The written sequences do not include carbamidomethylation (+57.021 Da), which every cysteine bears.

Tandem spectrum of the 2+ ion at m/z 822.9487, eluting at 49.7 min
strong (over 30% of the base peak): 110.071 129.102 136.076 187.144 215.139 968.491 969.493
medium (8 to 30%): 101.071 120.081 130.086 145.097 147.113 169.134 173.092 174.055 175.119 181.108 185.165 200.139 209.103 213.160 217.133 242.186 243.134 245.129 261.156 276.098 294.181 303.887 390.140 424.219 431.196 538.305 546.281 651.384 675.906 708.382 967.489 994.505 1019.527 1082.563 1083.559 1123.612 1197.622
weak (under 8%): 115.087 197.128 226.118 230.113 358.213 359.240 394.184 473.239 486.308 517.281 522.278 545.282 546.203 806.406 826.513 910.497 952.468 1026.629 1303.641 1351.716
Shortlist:
1) HANAKPFEVPFLKF, probability 90%
Mods: none
Molecular formula: C81H117N19O18
Calculated monoisotopic mass: 1643.8824 Da
Share of listed intensity explained: 19%
Backbone bonds with an ion: 6 of 13
From protein: ADP-sugar pyrophosphatase (NUDT5, Q9UKK9)
Position in protein: 206-219
Order not fixed by the main ion series: H1-A2, N3-A4, P6-V9, F11-L12, K13-F14
Annotated peaks: 110.071: imm(H), 120.081: imm(F), 181.108: a2, 209.103: b2, 294.181: y2, 394.184: b4, 522.278: b5, 546.281: b10(2+), 651.384: y5, 994.505: b9, 1123.612: y9, 1351.716: b12

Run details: Source species: Homo sapiens. Experimental condition: material: right atrium biopsy; clinical group: mitral valve regurgitation; fraction: 6. The sample was digested using trypsin. These are HCD spectra acquired on Q Exactive.